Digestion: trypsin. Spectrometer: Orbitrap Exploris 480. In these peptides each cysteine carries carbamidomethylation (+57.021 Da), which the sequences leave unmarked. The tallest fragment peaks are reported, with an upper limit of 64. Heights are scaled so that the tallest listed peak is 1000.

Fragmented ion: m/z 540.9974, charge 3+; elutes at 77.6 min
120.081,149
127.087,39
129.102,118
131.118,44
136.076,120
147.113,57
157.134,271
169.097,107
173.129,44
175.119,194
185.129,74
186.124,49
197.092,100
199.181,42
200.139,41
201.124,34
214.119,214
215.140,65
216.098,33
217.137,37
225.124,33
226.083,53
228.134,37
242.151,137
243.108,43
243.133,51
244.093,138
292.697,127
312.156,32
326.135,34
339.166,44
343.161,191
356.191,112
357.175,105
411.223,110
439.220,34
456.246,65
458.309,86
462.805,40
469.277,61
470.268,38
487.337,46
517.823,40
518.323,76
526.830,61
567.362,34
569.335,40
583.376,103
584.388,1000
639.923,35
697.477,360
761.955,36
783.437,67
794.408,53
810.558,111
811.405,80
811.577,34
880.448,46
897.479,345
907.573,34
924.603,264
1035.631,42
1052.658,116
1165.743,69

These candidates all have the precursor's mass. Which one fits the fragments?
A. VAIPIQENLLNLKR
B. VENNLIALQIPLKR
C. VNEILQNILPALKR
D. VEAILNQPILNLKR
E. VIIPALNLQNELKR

Answer: C (VNEILQNILPALKR). For the b and y ions, the match counts are 1 for A, 3 for B, 17 for C, 1 for D and 1 for E.

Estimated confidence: 0.99
Interpreted peaks: 157.134: int AL-CO, 169.097: int PA, 175.119: y1, 185.129: int AL, 186.124: a2, 197.092: b2-NH3, 200.139: y3-NH3^2+, 214.119: b2, 215.140: int EI-CO, 216.098: int NE-CO, 225.124: int EI-H2O, 226.083: int NE-H2O, 228.134: int NI, 242.151: int LQ, 243.108: int QN, 243.133: int EI, 244.093: int NE, 292.697: y5^2+, 326.135: b3-NH3, 339.166: int NEI-H2O, 343.161: b3, 356.191: int LQN, 357.175: int NEI, 439.220: b4-NH3, 456.246: b4, 462.805: y8^2+, 469.277: int ILQN, 487.337: y4, 518.323: y9-NH3^2+, 526.830: y9^2+, 567.362: y5-NH3, 569.335: b5, 583.376: y10^2+, 584.388: y5, 639.923: y11^2+, 697.477: y6, 794.408: b7-NH3, 810.558: y7, 907.573: y8-NH3, 924.603: y8, 1035.631: y9-NH3, 1052.658: y9, 1165.743: y10